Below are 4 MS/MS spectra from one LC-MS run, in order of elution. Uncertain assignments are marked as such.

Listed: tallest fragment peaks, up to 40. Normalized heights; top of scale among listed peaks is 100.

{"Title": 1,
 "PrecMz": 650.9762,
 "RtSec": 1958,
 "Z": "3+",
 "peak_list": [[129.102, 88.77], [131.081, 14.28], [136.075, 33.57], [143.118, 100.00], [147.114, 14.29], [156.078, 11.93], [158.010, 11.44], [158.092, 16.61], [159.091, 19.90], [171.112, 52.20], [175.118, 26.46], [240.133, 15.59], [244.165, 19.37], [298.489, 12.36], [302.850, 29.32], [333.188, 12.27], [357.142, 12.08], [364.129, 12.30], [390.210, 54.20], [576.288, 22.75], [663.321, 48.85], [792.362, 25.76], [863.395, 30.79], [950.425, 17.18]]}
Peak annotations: y1+ +R (175.118), y3+ +TG (333.188), y4+ +G (390.210), y5+ +W (576.288), y6+ +S (663.321), y7+ +E (792.362), y8+ +A (863.395), y9+ +S (950.425), b2+ +AV (171.112), y1-NH3+ (158.092), b3-H2O+ (240.133), a2+ (143.118), immonium W (159.091)
Putative IDs:
- AVSEKAGEQTSAESWGTGR (near certain, 99%)

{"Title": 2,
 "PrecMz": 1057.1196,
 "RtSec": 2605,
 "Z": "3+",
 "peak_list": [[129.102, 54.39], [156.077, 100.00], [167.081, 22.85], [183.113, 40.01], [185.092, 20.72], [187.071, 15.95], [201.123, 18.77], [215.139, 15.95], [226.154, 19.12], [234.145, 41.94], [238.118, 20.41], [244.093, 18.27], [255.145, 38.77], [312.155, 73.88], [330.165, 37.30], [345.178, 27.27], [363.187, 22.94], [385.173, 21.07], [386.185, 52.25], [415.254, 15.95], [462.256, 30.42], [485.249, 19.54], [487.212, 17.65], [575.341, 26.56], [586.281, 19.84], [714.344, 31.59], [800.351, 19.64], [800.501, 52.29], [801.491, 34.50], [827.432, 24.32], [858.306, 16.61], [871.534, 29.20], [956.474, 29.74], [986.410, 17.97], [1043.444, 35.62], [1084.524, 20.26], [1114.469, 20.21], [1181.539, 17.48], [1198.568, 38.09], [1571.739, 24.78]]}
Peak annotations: y1+ +H (156.077), y2+ +V (255.145), y3+ +M (386.185), y4+ +V (485.249), y7+ +GEE (800.351), y9+ +GE (986.410), y10+ +G (1043.444), y11+ +A (1114.469), b4+ (487.212), b5+ +V (586.281), b6+ +Q (714.344), b7+ +L (827.432), b8+ +E (956.474), b10+ +GA (1084.524), b11+ +N (1198.568), b11-NH3+ (1181.539), int PS-H2O (167.081), int PS (185.092), int EG (187.071), int NE (244.093), int PSAE (385.173)
Putative IDs:
- KNEDVQLEGANPSAEGGDEDAGGEGEEVMVH (near certain, 99%)

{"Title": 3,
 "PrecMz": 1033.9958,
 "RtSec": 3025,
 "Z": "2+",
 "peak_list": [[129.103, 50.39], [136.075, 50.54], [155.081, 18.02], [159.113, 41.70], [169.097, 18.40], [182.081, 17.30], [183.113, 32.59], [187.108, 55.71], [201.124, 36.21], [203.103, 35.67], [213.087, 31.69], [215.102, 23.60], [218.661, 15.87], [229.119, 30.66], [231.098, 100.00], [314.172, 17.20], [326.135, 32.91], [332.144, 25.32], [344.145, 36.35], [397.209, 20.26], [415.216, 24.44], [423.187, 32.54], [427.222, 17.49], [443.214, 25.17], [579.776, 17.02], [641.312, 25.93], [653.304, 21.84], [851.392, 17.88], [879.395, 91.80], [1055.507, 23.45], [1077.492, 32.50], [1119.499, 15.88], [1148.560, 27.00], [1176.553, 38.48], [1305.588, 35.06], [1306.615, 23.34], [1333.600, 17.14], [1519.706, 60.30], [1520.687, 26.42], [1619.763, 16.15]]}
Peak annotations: b2+ +SV (187.108), b8+ (879.395), b10+ +PT (1077.492), b11+ +V (1176.553), b12+ +E (1305.588), b12++ (653.304), b14+ +VD (1519.706), y2-H2O+ (231.098), y3-H2O+ (332.144), b2-H2O+ (169.097), b11-H2O++ (579.776), a2+ (159.113), a8+ (851.392), a11+ (1148.560), int TV-H2O (183.113), int TV (201.124), int VD (215.102), int VE (229.119), int VDV (314.172), int EVD-H2O (326.135), int EVD (344.145), int DVVT (415.216), int VEVD (443.214), int PTVEVD (641.312), immonium Y (136.075)
Putative IDs:
- SVYDSRGNPTVEVDVVTET (very likely, 90%)

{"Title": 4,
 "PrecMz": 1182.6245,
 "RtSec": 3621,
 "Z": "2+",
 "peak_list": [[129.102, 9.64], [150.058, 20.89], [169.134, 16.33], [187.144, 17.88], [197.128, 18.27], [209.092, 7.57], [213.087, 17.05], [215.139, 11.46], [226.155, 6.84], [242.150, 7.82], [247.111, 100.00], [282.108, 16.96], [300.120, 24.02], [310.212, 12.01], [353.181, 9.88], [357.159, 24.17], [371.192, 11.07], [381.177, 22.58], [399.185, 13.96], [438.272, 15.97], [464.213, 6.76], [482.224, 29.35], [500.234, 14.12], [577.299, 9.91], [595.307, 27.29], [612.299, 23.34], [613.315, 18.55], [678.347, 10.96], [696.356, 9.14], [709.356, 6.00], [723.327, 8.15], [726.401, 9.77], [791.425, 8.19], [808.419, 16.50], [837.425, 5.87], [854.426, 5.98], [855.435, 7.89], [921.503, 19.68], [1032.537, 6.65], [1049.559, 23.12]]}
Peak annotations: y1+ +M (150.058), y2+ +P (247.111), b2+ +TL (215.139), b6+ (613.315), y3-H2O+ (357.159), b2-H2O+ (197.128), b6-H2O+ (595.307), b7-H2O+ (696.356), a2+ (187.144), int PDS-H2O (282.108), int PDS (300.120), int PVL (310.212), int PDSV (399.185), int QPVL (438.272), int PDSVT (500.234), int PKEEQ (612.299), int PKEEQP (709.356)
Putative IDs:
- TLPDSVTIIEPKEEQPVLQPM (toss-up, 60%)

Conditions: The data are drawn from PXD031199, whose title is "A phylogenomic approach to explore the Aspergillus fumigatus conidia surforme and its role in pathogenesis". The sample: material: conidial surface peptides (trypsin shaving); medium: potato dextrose agar. The protease used was trypsin. The peptides were measured on Q Exactive HF.